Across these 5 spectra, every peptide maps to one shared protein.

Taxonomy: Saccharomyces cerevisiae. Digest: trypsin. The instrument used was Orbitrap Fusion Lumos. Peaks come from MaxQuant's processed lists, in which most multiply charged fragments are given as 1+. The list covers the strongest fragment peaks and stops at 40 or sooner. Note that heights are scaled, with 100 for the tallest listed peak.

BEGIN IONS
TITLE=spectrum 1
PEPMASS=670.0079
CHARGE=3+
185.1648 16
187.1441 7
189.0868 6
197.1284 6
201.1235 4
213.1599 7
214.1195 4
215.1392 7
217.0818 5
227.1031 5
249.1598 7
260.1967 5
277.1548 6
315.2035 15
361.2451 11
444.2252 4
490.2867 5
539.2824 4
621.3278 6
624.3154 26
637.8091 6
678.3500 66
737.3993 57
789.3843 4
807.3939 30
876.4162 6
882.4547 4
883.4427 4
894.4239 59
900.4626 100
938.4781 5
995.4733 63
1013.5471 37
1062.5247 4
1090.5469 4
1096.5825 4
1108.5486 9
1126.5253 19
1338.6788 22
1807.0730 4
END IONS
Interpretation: KGFQYLYLTSEGMETLK (near certain, 99%)
Fragment annotation: 187.1441 (internal LT-CO) | 189.0868 (internal TS) | 197.1284 (internal LT-H2O) | 215.1392 (internal LT) | 217.0818 (internal SE) | 249.1598 (internal YL-CO) | 260.1967 (y2) | 277.1548 (internal YL) | 361.2451 (y3) | 444.2252 (b4-NH3) | 490.2867 (y4) | 621.3278 (y5) | 624.3154 (b5) | 678.3500 (y6) | 737.3993 (b6) | 789.3843 (y7-H2O) | 807.3939 (y7) | 876.4162 (y8-H2O) | 882.4547 (b7-H2O) | 883.4427 (b7-NH3) | 894.4239 (y8) | 900.4626 (b7) | 995.4733 (y9) | 1013.5471 (b8) | 1090.5469 (y10-H2O) | 1096.5825 (b9-H2O) | 1108.5486 (y10)

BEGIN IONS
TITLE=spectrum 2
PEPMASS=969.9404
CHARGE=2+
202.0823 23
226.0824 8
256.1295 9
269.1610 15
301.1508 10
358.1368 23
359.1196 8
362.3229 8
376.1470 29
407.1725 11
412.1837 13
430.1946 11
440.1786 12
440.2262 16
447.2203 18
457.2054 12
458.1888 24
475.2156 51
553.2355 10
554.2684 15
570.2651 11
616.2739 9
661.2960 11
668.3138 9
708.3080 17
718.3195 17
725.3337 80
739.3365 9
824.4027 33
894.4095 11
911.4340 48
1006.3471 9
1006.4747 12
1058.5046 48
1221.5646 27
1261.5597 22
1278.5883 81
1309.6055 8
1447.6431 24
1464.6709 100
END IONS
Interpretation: SSSNVWGYFSVGNNGNIH (near certain, 99%)
Fragment annotation: 202.0823 (internal SN) | 269.1610 (y2) | 301.1508 (internal SNV) | 358.1368 (b4-H2O) | 359.1196 (b4-NH3) | 376.1470 (b4) | 407.1725 (internal WGY) | 440.2262 (y4) | 447.2203 (y9-H2O^2) | 457.2054 (b5-H2O) | 458.1888 (b5-NH3) | 475.2156 (b5) | 554.2684 (y5) | 661.2960 (b6) | 668.3138 (y6) | 708.3080 (y7-NH3) | 718.3195 (b7) | 725.3337 (y7) | 824.4027 (y8) | 894.4095 (y9-NH3) | 911.4340 (y9) | 1058.5046 (y10) | 1221.5646 (y11) | 1261.5597 (y12-NH3) | 1278.5883 (y12) | 1447.6431 (y13-NH3) | 1464.6709 (y13)

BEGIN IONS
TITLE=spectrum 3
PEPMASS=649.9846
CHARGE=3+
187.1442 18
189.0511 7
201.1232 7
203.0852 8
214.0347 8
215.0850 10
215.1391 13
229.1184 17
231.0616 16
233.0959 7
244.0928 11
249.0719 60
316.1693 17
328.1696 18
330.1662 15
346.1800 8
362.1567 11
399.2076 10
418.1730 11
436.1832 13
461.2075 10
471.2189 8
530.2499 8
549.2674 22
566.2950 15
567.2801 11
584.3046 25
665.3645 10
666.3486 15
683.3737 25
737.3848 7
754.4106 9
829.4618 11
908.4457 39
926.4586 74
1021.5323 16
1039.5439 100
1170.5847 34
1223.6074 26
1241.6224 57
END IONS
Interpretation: QPGSTIVAGDIMAIMTLDD (near certain, 99%)
Fragment annotation: 187.1442 (internal TI-CO) | 201.1232 (internal DI-CO) | 203.0852 (internal MA) | 215.0850 (internal MT-H2O) | 215.1391 (internal TI) | 229.1184 (internal DI) | 231.0616 (y2-H2O) | 233.0959 (internal MT) | 244.0928 (internal AGD) | 249.0719 (y2) | 316.1693 (internal IMA) | 328.1696 (internal IMT-H2O) | 330.1662 (internal TLD) | 346.1800 (internal IMT) | 362.1567 (y3) | 461.2075 (internal MTLD) | 471.2189 (b5) | 566.2950 (b6-H2O) | 567.2801 (b6-NH3) | 584.3046 (b6) | 665.3645 (b7-H2O) | 666.3486 (b7-NH3) | 683.3737 (b7) | 737.3848 (b8-NH3) | 754.4106 (b8) | 908.4457 (b10-H2O) | 926.4586 (b10) | 1021.5323 (b11-H2O) | 1039.5439 (b11) | 1170.5847 (b12) | 1223.6074 (b13-H2O) | 1241.6224 (b13)

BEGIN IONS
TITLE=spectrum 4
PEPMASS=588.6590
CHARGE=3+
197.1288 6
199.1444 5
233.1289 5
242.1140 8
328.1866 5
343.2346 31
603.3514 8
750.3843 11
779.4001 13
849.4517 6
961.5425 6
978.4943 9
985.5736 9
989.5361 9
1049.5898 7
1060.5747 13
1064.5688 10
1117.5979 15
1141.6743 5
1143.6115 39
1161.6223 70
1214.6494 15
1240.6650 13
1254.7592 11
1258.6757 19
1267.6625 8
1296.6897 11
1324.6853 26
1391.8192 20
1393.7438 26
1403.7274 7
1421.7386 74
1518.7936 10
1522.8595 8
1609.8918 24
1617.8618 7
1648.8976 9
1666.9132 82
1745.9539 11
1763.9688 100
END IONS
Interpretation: PGSMHLRPIATPYPVK (near certain, 99%)
Fragment annotation: 197.1288 (internal PV) | 242.1140 (b3) | 343.2346 (y3) | 603.3514 (y5) | 779.4001 (b7) | 961.5425 (a9) | 985.5736 (y9) | 989.5361 (b9) | 1060.5747 (b10) | 1141.6743 (y10) | 1143.6115 (b11-H2O) | 1161.6223 (b11) | 1240.6650 (b12-H2O) | 1254.7592 (y11) | 1258.6757 (b12) | 1391.8192 (y12) | 1393.7438 (a13) | 1403.7274 (b13-H2O) | 1421.7386 (b13) | 1518.7936 (b14) | 1522.8595 (y13) | 1609.8918 (y14) | 1617.8618 (b15) | 1648.8976 (y15-H2O) | 1666.9132 (y15) | 1763.9688 (precursor)

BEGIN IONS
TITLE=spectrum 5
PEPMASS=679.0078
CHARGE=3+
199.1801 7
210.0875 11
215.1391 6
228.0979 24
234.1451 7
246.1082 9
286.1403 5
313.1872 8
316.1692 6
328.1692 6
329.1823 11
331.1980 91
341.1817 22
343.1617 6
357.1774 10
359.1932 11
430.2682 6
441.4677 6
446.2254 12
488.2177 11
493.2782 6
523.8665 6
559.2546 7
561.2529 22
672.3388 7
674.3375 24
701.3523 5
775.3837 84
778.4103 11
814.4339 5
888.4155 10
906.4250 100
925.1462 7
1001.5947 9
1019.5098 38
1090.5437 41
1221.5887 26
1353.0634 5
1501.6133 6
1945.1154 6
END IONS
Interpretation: GSTIVAGDIMAIMTLDDPSK (near certain, 99%)
Fragment annotation: 215.1391 (internal TI) | 228.0979 (b3-H2O) | 234.1451 (y2) | 246.1082 (b3) | 286.1403 (internal GDI) | 313.1872 (y3-H2O) | 316.1692 (internal IMA) | 331.1980 (y3) | 341.1817 (b4-H2O) | 343.1617 (internal VAGD) | 357.1774 (internal AGDI) | 359.1932 (b4) | 446.2254 (y4) | 561.2529 (y5) | 674.3375 (y6) | 701.3523 (b8) | 775.3837 (y7) | 814.4339 (b9) | 888.4155 (y8-H2O) | 906.4250 (y8) | 1019.5098 (y9) | 1090.5437 (y10) | 1221.5887 (y11)

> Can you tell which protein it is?
Acetyl-CoA carboxylase (ACC1, Q00955).